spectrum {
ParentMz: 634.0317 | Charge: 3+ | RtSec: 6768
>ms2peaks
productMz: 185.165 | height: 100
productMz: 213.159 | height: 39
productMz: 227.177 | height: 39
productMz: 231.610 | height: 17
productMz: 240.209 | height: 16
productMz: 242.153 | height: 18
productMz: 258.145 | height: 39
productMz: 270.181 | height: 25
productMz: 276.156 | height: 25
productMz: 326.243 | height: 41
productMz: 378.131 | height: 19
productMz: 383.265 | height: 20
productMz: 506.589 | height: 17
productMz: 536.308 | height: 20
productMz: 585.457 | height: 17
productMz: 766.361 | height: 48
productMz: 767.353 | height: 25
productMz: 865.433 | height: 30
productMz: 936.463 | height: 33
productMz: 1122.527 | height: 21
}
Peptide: VILLVK(+42.01)AGQAVDDFIEK
Est. probability: 90%
Modifications: acetylation on K6; Elemental formula: C88H146N20O26; Theoretical neutral mass: 1899.0717 Da; Precursor error: +0.8 ppm; Intensity explained: 78%; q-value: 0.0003; Taxon: Mus musculus
Marked peaks:
ion	m/z
a2	185.17
b2	213.16
int IL	227.18
y2-H2O	258.15
int VK(+42.01)	270.18
y2	276.16
b3	326.24
int DDF	378.13
int LVK(+42.01)	383.27
y4	536.31
y6	766.36
y7	865.43
y8	936.46

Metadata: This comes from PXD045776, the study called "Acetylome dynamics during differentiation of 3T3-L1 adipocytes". In terms of species, the sample is from Mus musculus. Sample details: strain: 3T3-L1; material: differentiating adipocyte cells; extract: acetyl-lysine peptide immunoaffinity enrichment. Enzyme used for proteolysis: trypsin. Spectrometer: Q Exactive HF.